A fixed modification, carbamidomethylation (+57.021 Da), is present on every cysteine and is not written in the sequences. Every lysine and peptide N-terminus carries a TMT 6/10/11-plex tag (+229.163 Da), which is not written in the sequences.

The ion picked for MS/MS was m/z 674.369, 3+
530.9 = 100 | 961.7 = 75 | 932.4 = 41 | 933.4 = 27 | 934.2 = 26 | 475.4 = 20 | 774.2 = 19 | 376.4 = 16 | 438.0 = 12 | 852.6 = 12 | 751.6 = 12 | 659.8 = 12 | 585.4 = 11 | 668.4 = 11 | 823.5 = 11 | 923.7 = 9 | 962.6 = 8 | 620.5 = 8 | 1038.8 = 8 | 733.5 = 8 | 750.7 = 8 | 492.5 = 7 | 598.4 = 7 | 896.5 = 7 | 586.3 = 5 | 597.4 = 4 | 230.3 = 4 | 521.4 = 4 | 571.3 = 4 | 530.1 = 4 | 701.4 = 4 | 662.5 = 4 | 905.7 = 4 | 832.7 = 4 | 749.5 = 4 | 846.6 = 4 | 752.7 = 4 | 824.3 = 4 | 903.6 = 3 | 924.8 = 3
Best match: GSFVLLDGETFEVK plus a sodium ion in place of a proton (+21.982 Da), site not determined
Probability: 90%
Observed mass: 2020.085 Da
Identified fragments:
530.9 = 100 = y7++ | 961.7 = 75 = b7+ | 932.4 = 41 = none | 933.4 = 27 = none | 934.2 = 26 = none | 475.4 = 20 = y2+ | 774.2 = 19 = b12++ | 376.4 = 16 = y1+ or y4++ | 438.0 = 12 = none | 852.6 = 12 = y5+ | 751.6 = 12 = y4+ | 659.8 = 12 = none | 585.4 = 11 = b9++ | 668.4 = 11 = p-H2O+++ | 823.5 = 11 = b13++ | 923.7 = 9 = none | 962.6 = 8 = b7+ isotope | 620.5 = 8 = b4+ | 1038.8 = 8 = none | 733.5 = 8 = none | 750.7 = 8 = none | 492.5 = 7 = none | 598.4 = 7 = none | 896.5 = 7 = none | 586.3 = 5 = none | 597.4 = 4 = none | 230.3 = 4 = none | 521.4 = 4 = b3+ | 571.3 = 4 = none | 530.1 = 4 = none | 701.4 = 4 = y10++ | 662.5 = 4 = none | 905.7 = 4 = none | 832.7 = 4 = none | 749.5 = 4 = none | 846.6 = 4 = b6+ | 752.7 = 4 = y4+ isotope | 824.3 = 4 = none | 903.6 = 3 = none | 924.8 = 3 = none

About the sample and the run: Taxonomy: Mus musculus. Conditions of this sample: strain: Diversity Outbred; material: heart; mixed in run: 10 mice of ages 6, 12 and 18 months, both sexes. The protease used was trypsin. Instrument used: Orbitrap Fusion. Fragmentation used: CID. Fragment m/z values are accurate only to about 0.5.